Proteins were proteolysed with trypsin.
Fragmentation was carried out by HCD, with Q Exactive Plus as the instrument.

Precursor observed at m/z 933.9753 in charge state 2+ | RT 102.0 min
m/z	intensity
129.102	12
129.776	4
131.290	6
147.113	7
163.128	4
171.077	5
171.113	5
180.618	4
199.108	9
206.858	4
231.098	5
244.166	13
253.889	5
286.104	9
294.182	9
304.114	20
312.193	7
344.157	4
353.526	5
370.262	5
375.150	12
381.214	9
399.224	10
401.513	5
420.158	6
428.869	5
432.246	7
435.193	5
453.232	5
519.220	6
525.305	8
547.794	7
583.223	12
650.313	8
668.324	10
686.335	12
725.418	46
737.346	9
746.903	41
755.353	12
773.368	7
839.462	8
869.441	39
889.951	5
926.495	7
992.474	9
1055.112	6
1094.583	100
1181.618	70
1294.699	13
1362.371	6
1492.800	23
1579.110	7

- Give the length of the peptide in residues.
  Number of residues: 19.

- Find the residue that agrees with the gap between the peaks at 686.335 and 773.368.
  Observed difference: 87.033. Matching residue: serine (S). Residue mass: 87.032.

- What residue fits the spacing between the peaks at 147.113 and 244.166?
  Here the gap is 97.053, a match for proline (P) with its residue mass of 97.053.

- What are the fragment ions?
  147.11 is y1 +K, 244.17 is y2 +P, 432.25 is y4 +ST, 725.42 is y7 +PPV, 839.46 is y8 +N, 926.50 is y9 +S, 1094.58 is y11 +PA, 547.79 is y11^2, 1181.62 is y12 +S, 1294.70 is y13 +L, 1492.80 is y15 +PT, 746.90 is y15^2, 304.11 is b3 +STD, 375.15 is b4 +A, 686.34 is b7 +PTL, 773.37 is b8 +S, 129.10 is y1-H2O, 171.08 is b2-H2O, 286.10 is b3-H2O, 668.32 is b7-H2O, 755.35 is b8-H2O, 171.11 is internal PT-CO, 199.11 is internal PT, 294.18 is internal PPV, 312.19 is internal PTL, 381.21 is internal PPVS, 399.22 is internal PTLS

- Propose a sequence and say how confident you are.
  STDAPTLSPASNPPVSTPK
P(correct): 99%

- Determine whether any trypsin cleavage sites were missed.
  No.

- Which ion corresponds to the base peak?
  The peak at m/z 1094.583 is assigned to y11, which represents the last 11 residues (PASNPPVSTPK), charge 1+.

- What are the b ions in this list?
  b3, b4, b7 and b8.

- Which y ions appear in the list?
  y1, y2, y4, y7, y8, y9, y11, y12, y13 and y15.